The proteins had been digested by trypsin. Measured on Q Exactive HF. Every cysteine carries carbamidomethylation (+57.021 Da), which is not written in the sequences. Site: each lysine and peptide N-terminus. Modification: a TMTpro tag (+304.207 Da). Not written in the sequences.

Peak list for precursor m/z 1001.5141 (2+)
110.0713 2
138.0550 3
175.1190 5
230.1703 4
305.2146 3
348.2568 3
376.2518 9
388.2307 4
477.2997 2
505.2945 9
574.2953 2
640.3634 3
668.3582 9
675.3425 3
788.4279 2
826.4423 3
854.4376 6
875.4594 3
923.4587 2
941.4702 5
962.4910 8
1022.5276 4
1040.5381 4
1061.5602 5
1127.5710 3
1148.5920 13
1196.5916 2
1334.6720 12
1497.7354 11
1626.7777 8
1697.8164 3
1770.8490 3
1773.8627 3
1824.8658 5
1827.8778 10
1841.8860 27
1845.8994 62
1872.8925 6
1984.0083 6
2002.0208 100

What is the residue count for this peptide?
Residue count: 15.

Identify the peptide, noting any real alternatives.
AEYWSVSSLTGENVR 99%

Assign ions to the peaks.
175.1190 y1; 305.2146 tag ion; 348.2568 a1; 376.2518 b1; 388.2307 y3; 477.2997 a2; 505.2945 b2; 574.2953 y5; 640.3634 a3; 668.3582 b3; 675.3425 y6; 788.4279 y7; 826.4423 a4; 854.4376 b4; 875.4594 y8; 923.4587 b5-18; 941.4702 b5; 962.4910 y9; 1022.5276 b6-18; 1040.5381 b6; 1061.5602 y10; 1127.5710 b7; 1148.5920 y11; 1196.5916 b8-18; 1334.6720 y12; 1497.7354 y13; 1626.7777 y14; 2002.0208 precursor

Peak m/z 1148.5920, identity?
The ion observed at m/z 1148.5920 is y11. It represents the last 11 residues (SVSSLTGENVR), charge 1+.

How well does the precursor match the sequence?
The calculated m/z equals 1001.5137; accordingly, the error equals +0.4 ppm.

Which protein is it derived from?
Ras-related protein Rab-34 (Rab34, Q5U1Y1), residues 192 to 206.

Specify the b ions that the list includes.
b1, b2, b3, b4, b5, b6 and b7.